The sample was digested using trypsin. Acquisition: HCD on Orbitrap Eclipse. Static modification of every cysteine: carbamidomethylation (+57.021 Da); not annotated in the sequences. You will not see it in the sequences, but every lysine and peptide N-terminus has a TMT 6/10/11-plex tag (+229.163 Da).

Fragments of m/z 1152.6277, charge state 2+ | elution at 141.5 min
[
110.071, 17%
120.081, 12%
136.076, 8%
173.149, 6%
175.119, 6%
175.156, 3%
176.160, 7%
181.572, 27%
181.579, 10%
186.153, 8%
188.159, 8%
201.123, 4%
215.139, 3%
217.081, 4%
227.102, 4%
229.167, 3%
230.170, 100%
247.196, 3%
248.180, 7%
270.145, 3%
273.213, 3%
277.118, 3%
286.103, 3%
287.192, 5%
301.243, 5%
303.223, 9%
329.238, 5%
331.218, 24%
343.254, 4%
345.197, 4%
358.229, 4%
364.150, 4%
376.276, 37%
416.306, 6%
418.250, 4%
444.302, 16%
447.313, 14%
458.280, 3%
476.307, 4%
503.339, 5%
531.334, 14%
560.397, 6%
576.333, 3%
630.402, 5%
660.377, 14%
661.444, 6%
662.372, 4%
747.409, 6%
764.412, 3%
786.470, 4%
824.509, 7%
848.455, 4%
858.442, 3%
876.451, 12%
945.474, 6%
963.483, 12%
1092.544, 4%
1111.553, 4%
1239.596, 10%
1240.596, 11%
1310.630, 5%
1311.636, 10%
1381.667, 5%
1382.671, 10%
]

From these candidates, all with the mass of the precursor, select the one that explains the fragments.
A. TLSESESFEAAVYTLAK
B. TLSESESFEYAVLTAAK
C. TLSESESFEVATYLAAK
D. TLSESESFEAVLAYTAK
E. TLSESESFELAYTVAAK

A - TLSESESFEAAVYTLAK. Matched ions (b and y): 15 for A, 10 for B, 10 for C, 11 for D and 10 for E.

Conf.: 90%
Fragment annotation: 376.28 = y1, 447.31 = y2, 560.40 = y3, 661.44 = y4, 824.51 = y5, 331.22 = b1, 444.30 = b2, 531.33 = b3, 660.38 = b4, 747.41 = b5, 876.45 = b6, 963.48 = b7, 1239.60 = b9, 1310.63 = b10, 1381.67 = b11, 858.44 = b6-H2O, 945.47 = b7-H2O, 1092.54 = b8-H2O, 303.22 = a1, 416.31 = a2, 503.34 = a3, 848.46 = a6, 201.12 = LS internal, 215.14 = TL internal, 217.08 = SE internal, 277.12 = FE internal, 364.15 = ESF internal, 120.08 = F immonium, 136.08 = Y immonium, 230.17 = cleaved tag, 1240.60 = b9 iso1